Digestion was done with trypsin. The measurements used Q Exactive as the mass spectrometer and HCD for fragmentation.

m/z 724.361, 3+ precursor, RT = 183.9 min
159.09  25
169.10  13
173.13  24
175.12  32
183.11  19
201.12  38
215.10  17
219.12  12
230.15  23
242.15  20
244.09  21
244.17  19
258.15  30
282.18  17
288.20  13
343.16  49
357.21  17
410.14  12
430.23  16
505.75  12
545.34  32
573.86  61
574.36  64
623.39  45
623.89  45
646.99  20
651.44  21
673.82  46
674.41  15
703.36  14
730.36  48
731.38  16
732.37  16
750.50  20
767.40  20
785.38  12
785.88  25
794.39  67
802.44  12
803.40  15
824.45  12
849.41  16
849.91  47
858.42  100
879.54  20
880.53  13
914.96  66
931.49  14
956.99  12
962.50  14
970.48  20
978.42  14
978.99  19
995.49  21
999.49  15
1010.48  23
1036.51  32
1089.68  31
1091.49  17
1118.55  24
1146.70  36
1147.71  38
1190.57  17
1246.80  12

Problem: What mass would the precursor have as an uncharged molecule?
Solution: 2170.061 Da, from (m/z − 1.00728) × 3.

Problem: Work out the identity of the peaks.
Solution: 175.12 = y_1, 673.82 = y_11++, 730.36 = y_12++, 794.39 = y_13++, 858.42 = y_14++, 914.96 = y_15++, 978.99 = y_16++, 1036.51 = y_17++, 215.10 = b_2, 343.16 = b_3, 785.38 = y_13-H2O++, 785.88 = y_13-NH3++, 849.41 = y_14-H2O++, 849.91 = y_14-NH3++, 970.48 = y_16-NH3++

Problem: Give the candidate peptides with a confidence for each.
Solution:
1. VDQLQQLAQSLEDDEQRR (firm)
Likely co-fragmented peptide: VTVGPLEVHLLLR/2 at m/z 723.45, with 201.12 = b_2, 288.20 = y_2, 357.21 = b_4, 750.50 = y_6, 879.54 = y_7, 1089.68 = y_9, 1146.70 = y_10